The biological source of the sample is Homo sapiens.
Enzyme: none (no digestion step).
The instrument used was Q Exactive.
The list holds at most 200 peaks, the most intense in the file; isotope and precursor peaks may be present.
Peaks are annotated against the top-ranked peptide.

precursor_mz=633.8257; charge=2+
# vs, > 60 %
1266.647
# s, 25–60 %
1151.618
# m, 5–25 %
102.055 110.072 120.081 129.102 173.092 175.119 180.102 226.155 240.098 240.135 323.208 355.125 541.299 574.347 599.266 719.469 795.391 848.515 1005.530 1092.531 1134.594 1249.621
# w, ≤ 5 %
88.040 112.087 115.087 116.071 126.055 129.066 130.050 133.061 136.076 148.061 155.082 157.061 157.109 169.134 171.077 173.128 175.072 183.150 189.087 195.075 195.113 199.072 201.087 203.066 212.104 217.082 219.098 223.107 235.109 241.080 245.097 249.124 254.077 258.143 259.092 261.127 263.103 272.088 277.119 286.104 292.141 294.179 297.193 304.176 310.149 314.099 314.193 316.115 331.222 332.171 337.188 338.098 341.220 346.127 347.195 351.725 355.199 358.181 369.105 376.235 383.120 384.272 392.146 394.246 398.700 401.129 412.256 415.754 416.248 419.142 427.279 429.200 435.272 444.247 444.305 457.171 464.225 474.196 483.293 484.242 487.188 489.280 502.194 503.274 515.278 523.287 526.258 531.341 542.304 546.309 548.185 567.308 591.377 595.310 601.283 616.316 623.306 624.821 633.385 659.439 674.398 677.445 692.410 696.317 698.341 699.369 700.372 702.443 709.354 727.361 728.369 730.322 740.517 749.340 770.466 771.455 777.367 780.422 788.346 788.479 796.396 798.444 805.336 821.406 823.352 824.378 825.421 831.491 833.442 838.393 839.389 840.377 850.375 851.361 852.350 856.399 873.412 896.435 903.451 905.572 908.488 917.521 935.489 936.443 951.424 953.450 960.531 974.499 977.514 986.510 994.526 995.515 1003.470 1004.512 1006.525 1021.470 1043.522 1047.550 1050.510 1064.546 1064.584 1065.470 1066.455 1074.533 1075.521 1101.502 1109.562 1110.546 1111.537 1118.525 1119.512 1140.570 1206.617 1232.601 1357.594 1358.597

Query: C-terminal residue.
That is arginine (R).

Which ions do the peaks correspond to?
175.119 → y1
331.222 → y2
444.305 → y3
591.377 → y4
719.469 → y5
848.515 → y6
489.280 → y7^2
1064.584 → y8
1151.618 → y9
203.066 → b2
419.142 → b4
548.185 → b5
823.352 → b7
936.443 → b8
1092.531 → b9
157.109 → y1-18
314.193 → y2-17
427.279 → y3-17
574.347 → y4-17
702.443 → y5-17
351.725 → y5-17^2
831.491 → y6-17
415.754 → y6-18^2
416.248 → y6-17^2
960.531 → y7-17
1047.550 → y8-17
1134.594 → y9-17
567.308 → y9-18^2
272.088 → b3-18
401.129 → b4-18
805.336 → b7-18
1074.533 → b9-18
1075.521 → b9-17
88.040 → a1
175.072 → a2
1064.546 → a9
624.821 → prec-18^2
1266.647 → prec
346.127 → internal SEE
102.055 → imm. E
112.087 → imm. R-17
120.081 → imm. F

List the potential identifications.
#1 DSSEEKFLRR (confidence 0.99)

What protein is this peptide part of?
Statherin (STATH, P02808), residues 20 to 29.

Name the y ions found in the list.
y1, y2, y3, y4, y5, y6, y7, y8 and y9.